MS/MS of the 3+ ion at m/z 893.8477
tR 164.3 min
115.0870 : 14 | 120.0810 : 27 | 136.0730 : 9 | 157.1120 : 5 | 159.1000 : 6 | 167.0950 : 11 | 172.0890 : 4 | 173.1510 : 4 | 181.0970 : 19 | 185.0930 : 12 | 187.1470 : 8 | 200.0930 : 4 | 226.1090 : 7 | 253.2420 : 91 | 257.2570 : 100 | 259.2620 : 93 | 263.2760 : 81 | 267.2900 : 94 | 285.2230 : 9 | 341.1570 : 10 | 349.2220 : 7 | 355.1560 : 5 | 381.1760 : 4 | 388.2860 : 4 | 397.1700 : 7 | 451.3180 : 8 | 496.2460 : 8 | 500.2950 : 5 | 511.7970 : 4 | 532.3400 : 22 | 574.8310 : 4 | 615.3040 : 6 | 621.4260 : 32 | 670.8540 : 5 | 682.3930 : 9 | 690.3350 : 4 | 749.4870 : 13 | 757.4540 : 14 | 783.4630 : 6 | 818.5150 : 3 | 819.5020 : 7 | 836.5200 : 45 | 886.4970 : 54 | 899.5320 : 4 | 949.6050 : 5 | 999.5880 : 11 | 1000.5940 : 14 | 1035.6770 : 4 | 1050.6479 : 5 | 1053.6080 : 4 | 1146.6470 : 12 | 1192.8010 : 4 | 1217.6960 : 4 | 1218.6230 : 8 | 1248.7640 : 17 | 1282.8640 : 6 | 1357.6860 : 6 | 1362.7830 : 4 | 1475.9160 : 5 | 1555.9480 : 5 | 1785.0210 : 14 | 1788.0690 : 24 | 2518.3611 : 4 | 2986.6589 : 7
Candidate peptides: {"[TMTpro]-NLPQELFAVDPTTISQGLK[TMTpro]": "99%"}
PTMs: a TMTpro tag on the N-terminus and a TMTpro tag on K19
Precursor error: +2.7 ppm
Explained intensity: 29%
Bonds covered: 14 of 18
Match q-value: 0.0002
Assignments: y(1) +K[TMTpro] at 451.3180, y(3) +GL at 621.4260, y(4) +Q at 749.4870, y(5) +S at 836.5200, y(6) +I at 949.6050, y(7) +T at 1050.6479, y(9) +PT at 1248.7640, y(10)++ +D at 682.3930, b(2) +[TMTpro]-NL at 532.3400, b(4) +PQ at 757.4540, b(5) +E at 886.4970, b(6) +L at 999.5880, b(7) +F at 1146.6470, b(8) +A at 1217.6960, y(5)-H2O at 818.5150, y(5)-NH3 at 819.5020, imm. F at 120.0810, b(6) M+1 at 1000.5940

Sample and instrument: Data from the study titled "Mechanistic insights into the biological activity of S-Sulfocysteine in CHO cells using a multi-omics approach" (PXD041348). Sample: Cricetulus griseus. The sample: run type: fraction series; strain: CHO-K1 GS; material: cells; extract: tryptic peptides, high pH reversed-phase fraction; fraction: fraction 4. enzyme=trypsin. Instrument | timsTOF Pro.